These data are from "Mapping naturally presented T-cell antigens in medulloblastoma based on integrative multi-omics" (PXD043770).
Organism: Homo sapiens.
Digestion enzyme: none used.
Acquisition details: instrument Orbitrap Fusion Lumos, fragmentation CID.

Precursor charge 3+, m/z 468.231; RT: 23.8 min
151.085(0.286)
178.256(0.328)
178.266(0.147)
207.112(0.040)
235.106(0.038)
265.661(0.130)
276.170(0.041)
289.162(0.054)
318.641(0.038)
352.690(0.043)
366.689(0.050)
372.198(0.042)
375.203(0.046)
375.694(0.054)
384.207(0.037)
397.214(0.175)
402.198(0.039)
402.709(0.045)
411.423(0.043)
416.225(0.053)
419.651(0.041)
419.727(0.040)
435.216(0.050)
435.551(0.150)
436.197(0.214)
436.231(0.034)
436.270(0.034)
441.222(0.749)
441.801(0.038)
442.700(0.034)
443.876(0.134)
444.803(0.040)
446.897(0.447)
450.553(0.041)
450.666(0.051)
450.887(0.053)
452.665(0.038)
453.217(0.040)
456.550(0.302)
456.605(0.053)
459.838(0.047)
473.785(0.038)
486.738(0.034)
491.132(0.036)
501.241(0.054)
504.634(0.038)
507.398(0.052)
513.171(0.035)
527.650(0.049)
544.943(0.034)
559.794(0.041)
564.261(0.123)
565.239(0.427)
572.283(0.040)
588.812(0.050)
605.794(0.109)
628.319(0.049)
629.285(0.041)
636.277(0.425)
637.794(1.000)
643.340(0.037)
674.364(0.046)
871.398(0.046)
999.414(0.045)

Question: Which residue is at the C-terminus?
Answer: Arginine, symbol R.

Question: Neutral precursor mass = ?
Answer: 1401.671 Da, the result of (m/z minus 1.00728) times 3.

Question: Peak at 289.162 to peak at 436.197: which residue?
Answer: A residue mass of 147.035, that of methionine (M) with oxidation, matches the observed gap of 147.035.

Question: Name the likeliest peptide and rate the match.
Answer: KFKESFAEM(+15.99)NR, probability 0.99

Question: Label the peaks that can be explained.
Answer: 276.170 (b2) | 289.162 (y2) | 318.641 (y5++) | 372.198 (y3-CH4SO) | 375.203 (b6-H2O++) | 375.694 (b6-NH3++) | 384.207 (b6++) | 419.727 (b7++) | 436.197 (y3) | 446.897 (p-CH4SO+++) | 501.241 (y4-CH4SO) | 564.261 (y9++) | 565.239 (y4) | 605.794 (y10-CH4SO++) | 629.285 (y10-NH3++) | 636.277 (y5) | 637.794 (y10++) | 999.414 (y8)

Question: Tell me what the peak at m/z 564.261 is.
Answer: At m/z 564.261: y9++, corresponding to the last 9 residues (KESFAEMNR), charge 2+.

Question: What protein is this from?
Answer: Cytochrome c oxidase subunit 4 isoform 1, mitochondrial (COX4I1, P13073), residues 85 to 95.

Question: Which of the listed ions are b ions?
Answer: b2, b6 and b7.

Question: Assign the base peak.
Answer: The peak at m/z 637.794 belongs to y10++, i.e. the last 10 residues (FKESFAEMNR), charge 2+.